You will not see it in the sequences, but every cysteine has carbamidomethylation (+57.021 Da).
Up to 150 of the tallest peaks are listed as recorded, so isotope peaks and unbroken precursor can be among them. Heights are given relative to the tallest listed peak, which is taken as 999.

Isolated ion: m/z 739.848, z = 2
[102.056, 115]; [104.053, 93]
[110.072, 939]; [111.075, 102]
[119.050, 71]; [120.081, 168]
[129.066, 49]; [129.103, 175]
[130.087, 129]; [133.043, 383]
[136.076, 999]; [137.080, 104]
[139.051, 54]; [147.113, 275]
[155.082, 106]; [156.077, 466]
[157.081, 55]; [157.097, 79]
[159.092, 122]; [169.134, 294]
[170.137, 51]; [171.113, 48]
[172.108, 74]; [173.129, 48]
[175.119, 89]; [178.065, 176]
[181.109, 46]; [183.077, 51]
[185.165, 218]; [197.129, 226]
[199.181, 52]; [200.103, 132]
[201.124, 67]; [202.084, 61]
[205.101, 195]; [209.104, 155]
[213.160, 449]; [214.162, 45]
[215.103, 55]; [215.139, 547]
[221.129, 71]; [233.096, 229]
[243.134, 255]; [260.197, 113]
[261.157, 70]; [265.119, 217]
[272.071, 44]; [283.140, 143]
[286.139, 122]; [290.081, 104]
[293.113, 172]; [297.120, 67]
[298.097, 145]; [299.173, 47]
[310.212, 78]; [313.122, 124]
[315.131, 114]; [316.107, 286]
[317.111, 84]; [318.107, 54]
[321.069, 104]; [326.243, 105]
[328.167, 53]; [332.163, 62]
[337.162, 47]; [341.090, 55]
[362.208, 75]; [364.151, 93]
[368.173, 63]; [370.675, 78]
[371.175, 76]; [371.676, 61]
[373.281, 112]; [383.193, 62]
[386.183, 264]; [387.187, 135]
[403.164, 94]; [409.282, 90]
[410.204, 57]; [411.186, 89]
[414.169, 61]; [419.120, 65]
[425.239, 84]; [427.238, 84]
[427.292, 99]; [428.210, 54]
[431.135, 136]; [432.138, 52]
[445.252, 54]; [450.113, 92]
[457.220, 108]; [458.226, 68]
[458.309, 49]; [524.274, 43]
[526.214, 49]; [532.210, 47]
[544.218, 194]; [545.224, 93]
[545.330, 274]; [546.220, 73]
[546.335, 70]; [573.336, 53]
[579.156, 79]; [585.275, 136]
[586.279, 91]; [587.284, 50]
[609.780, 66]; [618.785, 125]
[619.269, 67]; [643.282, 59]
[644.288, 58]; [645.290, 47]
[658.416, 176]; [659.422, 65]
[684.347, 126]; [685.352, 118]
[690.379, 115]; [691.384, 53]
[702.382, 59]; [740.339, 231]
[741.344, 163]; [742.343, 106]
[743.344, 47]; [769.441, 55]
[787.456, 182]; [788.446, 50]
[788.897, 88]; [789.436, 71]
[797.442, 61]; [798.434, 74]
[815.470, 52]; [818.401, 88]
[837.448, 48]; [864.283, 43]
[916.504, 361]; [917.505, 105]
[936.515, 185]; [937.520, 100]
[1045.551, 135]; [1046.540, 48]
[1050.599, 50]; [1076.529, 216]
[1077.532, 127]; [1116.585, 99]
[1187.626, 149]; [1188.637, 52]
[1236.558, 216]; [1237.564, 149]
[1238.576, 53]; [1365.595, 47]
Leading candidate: LECCEELGDLIK
Assignment confidence: 99%
Elemental formula: C61H103N15O23S2; Monoisotopic mass: 1477.6793 Da
Identified fragments:
  147.113 y1
  260.197 y2
  373.281 y3
  545.330 y5
  658.416 y6
  787.456 y7
  916.504 y8
  1076.529 y9
  1236.558 y10
  618.785 y10++
  1365.595 y11
  243.134 b2
  403.164 b3
  129.103 y1-H2O
  130.087 y1-NH3
  769.441 y7-H2O
  609.780 y10-H2O++
  215.139 a2
  286.139 internal LGD
  419.120 internal CEE
  450.113 internal ECC
  532.210 internal CEEL
  579.156 internal ECCE
  102.056 immonium E
  133.043 immonium C(cam)
  546.335 y5 isotope
  659.422 y6 isotope
  917.505 y8 isotope
  1077.532 y9 isotope
  1237.564 y10 isotope
  1238.576 y10 2nd isotope

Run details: Peptides were produced with trypsin as the protease. MS2 fragmentation method: HCD.